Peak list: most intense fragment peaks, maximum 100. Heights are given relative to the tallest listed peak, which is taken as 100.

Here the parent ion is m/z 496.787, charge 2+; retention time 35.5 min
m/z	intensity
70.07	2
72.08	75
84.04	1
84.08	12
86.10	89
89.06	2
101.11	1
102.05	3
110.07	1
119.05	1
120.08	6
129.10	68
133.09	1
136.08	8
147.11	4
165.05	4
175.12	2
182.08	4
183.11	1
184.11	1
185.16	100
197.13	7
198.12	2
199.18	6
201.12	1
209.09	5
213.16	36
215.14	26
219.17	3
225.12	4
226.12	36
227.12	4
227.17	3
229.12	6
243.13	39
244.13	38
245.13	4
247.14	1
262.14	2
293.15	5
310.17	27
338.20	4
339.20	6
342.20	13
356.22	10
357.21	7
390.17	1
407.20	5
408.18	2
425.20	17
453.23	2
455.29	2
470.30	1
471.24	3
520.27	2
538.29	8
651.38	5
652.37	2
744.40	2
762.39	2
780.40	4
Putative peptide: VLELLDKY (0.99)
Modified residues: none | Elemental formula: C47H77N9O14 | Calculated monoisotopic mass: 991.5590 Da | Matched intensity: 76% | Neutral mass: 991.559 Da | Cleavage: one end was not made by the enzyme
Ion assignments:
72.08: imm(V)
84.04: imm(E-H2O)
84.08: imm(K-NH3)
86.10: imm(L/I)
101.11: imm(K)
102.05: imm(E)
136.08: imm(Y)
182.08: y1
185.16: a2
199.18: int. LL-CO
201.12: int. LD-CO
213.16: b2
215.14: int. LE-CO
227.17: int. LL
229.12: int. LD
243.13: int. LE
244.13: int. DK
293.15: y2-NH3
310.17: y2
338.20: int. LEL-H2O
342.20: b3
356.22: int. LEL
357.21: int. LDK
407.20: y3-H2O
408.18: y3-NH3
425.20: y3
455.29: b4
470.30: int. LLDK
471.24: int. ELLD
520.27: y4-H2O
538.29: y4
651.38: y5

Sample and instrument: Species: Mus musculus. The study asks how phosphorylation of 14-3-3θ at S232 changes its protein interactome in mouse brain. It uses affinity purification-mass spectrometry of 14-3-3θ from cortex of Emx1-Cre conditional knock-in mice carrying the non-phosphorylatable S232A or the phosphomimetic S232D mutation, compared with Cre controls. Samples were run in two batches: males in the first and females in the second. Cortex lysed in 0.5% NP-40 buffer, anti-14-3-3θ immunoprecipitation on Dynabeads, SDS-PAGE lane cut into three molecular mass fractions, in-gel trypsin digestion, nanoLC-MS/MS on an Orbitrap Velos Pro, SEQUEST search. The peptides come from proteins digested with trypsin. MS instrument: LTQ Orbitrap Velos | fragmentation: HCD.